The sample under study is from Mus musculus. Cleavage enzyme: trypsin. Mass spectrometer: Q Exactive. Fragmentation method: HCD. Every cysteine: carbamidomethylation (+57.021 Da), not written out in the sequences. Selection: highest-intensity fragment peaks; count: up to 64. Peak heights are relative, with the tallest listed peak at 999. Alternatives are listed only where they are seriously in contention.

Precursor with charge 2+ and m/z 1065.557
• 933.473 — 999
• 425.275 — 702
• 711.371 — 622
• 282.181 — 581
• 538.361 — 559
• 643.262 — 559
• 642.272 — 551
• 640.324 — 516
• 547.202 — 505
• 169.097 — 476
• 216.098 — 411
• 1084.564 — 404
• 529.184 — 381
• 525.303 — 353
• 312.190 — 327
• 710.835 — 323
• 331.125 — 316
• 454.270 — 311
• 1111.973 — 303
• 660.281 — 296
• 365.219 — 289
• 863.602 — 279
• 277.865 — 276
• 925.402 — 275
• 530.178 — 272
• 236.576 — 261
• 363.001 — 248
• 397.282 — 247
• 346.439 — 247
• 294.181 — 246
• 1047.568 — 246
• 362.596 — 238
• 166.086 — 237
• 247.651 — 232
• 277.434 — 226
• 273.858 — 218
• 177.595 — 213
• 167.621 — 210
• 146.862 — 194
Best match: SENTDIPTLLIPAITAADAGF [85%]
PTMs: none; Molecular formula: C95H152N22O33; Monoisotopic mass: 2129.0892 Da; Intensity explained: 50%; From protein: Basement membrane-specific heparan sulfate proteoglycan core protein (Hspg2, E9PZ16); Peptide ends: one end was not made by the enzyme
Explained peaks:
m/z 166.086: y1
m/z 282.181: internal IPA
m/z 331.125: b3
m/z 425.275: internal IPTL
m/z 454.270: internal PAITA
m/z 525.303: internal PAITAA
m/z 529.184: b5-H2O
m/z 530.178: b5-NH3
m/z 538.361: internal PTLLI
m/z 547.202: b5
m/z 642.272: b6-H2O
m/z 643.262: b6-NH3
m/z 660.281: b6
m/z 933.473: y10
m/z 1084.564: b10